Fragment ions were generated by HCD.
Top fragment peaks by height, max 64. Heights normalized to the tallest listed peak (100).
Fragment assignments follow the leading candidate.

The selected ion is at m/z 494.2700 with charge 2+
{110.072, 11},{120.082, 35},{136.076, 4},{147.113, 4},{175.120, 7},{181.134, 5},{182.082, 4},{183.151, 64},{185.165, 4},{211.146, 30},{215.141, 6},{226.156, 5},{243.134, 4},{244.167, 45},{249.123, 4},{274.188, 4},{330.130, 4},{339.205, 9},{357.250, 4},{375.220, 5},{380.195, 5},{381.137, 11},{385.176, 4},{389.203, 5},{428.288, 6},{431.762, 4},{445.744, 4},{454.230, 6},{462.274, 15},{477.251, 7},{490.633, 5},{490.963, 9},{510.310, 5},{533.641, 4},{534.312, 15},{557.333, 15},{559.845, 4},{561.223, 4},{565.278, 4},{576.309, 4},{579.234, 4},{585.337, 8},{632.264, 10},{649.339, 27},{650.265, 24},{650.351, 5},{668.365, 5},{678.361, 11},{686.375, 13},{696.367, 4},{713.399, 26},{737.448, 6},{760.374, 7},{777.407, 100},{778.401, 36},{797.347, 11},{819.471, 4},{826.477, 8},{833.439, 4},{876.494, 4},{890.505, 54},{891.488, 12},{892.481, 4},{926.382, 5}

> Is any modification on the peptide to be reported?
Affirmative: oxidation on M6.

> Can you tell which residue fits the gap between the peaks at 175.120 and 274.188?
Here the gap is 99.068, a match for valine (V) with its residue mass of 99.068.

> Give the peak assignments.
175.120: y(1) +R, 274.188: y(2) +V, 534.312: y(4) +LM[Oxidation], 649.339: y(5) +D, 389.203: y(6)++ +Q, 445.744: y(7)++ +L, 211.146: b(2) +PL, 339.205: b(3) +Q, 454.230: b(4) +D, 585.337: y(5)-CH4SO, 713.399: y(6)-CH4SO, 760.374: y(6)-NH3, 380.195: y(6)-H2O++, 650.351: b(6)-CH4SO, 183.151: a(2), 462.274: precursor-CH4SO++

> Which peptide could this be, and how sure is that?
1. PLQDLM[Oxidation]VR	almost certain, 99%

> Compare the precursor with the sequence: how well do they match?
The deviation from the calculated m/z of 494.2682 is +3.6 ppm.

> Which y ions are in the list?
y1, y2, y4, y5, y6 and y7.